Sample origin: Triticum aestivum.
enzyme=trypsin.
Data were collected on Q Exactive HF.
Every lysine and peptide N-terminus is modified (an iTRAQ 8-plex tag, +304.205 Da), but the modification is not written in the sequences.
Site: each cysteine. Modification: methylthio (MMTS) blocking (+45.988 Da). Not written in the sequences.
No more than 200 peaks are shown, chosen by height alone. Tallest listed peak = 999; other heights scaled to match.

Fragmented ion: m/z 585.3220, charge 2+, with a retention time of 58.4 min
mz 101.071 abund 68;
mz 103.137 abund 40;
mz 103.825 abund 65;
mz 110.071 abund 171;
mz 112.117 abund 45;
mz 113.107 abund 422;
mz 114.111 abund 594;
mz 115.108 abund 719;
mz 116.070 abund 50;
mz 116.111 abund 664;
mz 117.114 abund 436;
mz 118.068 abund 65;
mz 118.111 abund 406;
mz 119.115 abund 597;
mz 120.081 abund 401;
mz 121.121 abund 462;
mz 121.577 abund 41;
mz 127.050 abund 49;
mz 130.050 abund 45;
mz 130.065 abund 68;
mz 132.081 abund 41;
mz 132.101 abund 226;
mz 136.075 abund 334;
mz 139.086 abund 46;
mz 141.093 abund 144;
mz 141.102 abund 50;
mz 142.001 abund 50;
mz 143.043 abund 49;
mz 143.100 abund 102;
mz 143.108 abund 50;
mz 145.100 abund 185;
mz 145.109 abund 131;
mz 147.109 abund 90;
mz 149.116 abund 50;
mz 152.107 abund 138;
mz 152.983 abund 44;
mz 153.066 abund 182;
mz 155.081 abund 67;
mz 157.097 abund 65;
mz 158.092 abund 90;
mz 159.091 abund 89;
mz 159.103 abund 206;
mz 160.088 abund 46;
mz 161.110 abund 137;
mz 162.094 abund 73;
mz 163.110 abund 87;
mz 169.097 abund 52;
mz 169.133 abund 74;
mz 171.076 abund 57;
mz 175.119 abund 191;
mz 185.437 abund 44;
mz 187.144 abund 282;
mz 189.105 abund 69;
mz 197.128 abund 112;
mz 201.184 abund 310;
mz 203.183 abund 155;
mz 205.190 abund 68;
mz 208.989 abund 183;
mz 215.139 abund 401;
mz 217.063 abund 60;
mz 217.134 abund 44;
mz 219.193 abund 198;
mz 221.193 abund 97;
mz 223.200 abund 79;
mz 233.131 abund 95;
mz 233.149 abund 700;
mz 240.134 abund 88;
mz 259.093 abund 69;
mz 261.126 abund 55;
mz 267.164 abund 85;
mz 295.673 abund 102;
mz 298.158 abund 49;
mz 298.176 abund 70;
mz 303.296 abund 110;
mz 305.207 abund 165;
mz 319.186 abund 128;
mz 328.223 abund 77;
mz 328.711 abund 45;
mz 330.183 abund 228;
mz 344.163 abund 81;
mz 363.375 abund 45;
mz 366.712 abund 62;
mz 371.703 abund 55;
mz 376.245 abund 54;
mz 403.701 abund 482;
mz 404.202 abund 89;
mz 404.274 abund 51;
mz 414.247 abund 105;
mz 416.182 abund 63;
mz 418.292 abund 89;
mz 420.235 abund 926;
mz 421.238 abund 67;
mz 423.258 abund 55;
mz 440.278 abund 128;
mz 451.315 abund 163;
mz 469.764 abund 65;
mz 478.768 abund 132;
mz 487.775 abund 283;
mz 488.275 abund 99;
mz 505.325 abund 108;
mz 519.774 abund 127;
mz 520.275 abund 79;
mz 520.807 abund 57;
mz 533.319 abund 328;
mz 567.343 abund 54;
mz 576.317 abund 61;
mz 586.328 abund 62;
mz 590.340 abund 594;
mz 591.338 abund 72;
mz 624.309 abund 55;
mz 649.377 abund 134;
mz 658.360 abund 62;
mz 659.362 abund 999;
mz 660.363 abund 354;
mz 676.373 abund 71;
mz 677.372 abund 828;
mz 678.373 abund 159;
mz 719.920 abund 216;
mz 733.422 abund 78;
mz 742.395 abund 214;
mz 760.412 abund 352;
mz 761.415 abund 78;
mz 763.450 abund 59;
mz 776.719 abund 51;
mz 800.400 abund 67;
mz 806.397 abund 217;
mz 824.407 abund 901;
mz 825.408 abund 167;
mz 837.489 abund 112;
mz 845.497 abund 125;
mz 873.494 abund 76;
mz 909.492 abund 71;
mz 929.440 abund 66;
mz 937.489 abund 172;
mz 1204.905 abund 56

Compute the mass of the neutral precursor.
The value is 1168.629 Da, the product of (m/z − 1.00728) and 2.

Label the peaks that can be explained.
- 113.107: tag reporter
- 114.111: tag reporter
- 115.108: tag reporter
- 116.111: tag reporter
- 117.114: tag reporter
- 118.111: tag reporter
- 119.115: tag reporter
- 121.121: tag reporter
- 132.101: y1
- 215.139: y2-H2O
- 233.149: y2
- 328.223: y3-H2O
- 420.235: b1
- 421.238: b1 M+1
- 505.325: a2
- 533.319: b2
- 576.317: p-H2O(2+)
- 590.340: b3
- 591.338: b3 M+1
- 649.377: a4
- 659.362: b4-H2O
- 660.363: b4-H2O M+1
- 677.372: b4
- 678.373: b4 M+1
- 760.412: b5-CH4SO
- 761.415: b5-CH4SO M+1
- 806.397: b5-H2O
- 824.407: b5
- 825.408: b5 M+1
- 873.494: b6-CH4SO
- 909.492: a6
- 937.489: b6

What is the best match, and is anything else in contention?
DLGSM[Oxidation]LTL
Confidence in the match: very high

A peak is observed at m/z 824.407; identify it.
m/z: 824.407 | Ion: b5 | Description: the first 5 residues (DLGSM), charge 1+

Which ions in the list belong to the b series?
b1, b2, b3, b4, b5 and b6.

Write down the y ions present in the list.
y1 and y2.